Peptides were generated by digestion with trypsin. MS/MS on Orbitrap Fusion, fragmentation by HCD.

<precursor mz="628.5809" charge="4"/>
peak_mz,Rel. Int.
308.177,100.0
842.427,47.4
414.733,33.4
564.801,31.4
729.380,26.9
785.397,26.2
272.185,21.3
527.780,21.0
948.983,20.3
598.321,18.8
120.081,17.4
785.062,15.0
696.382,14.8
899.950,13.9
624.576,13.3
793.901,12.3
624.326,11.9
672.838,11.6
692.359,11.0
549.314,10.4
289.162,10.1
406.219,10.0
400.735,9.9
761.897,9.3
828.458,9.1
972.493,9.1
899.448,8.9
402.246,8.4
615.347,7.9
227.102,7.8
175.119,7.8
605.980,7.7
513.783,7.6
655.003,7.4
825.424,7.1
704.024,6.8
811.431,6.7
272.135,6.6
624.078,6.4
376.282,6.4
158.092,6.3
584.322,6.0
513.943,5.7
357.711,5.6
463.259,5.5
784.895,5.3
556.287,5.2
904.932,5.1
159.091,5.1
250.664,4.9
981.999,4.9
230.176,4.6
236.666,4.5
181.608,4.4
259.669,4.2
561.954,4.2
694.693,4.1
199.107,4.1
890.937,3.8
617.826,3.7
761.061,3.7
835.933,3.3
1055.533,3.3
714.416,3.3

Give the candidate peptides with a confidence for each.
[TMT6plex]-RNDVNPEITDRFEFFIGGR 0.99

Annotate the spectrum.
{"120.081": "imm(F)", "158.092": "y1-NH3", "175.119": "y1", "199.107": "int. PE-CO", "227.102": "int. PE", "250.664": "b2++", "272.135": "y3-NH3", "289.162": "y3", "308.177": "b3++", "357.711": "b4++", "402.246": "y4", "406.219": "b5-NH3++", "414.733": "b5++", "463.259": "b6++", "513.943": "b11+++", "527.780": "b7++", "549.314": "y5", "556.287": "y9-NH3++", "561.954": "y14+++", "564.801": "y9++", "584.322": "b8++", "598.321": "b3-NH3", "605.980": "b13+++", "615.347": "b3", "624.078": "parent-H2O++++", "624.326": "parent-NH3++++", "624.576": "parent-NH3++++ 13C", "655.003": "b14+++", "672.838": "y11++", "692.359": "b10++", "696.382": "y6", "704.024": "b15+++", "714.416": "b4", "729.380": "y12++", "761.897": "b11-NH3++", "784.895": "y13-H2O++", "785.397": "y13-NH3++", "793.901": "y13++", "811.431": "b5-NH3", "825.424": "y7", "828.458": "b5", "842.427": "y14++", "890.937": "y15-NH3++", "899.448": "y15++", "899.950": "b13-NH3++", "948.983": "y16++", "972.493": "y8", "981.999": "b14++", "1055.533": "b15++"}

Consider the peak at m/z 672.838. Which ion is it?
m/z 672.838 = y11++; the last 11 residues (TDRFEFFIGGR), charge 2+.

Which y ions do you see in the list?
y1, y3, y4, y5, y6, y7, y8, y9, y11, y12, y13, y14, y15 and y16.

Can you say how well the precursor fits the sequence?
Computed m/z 628.5790, giving +3.0 ppm error.

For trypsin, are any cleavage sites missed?
2, namely after R1 and R11.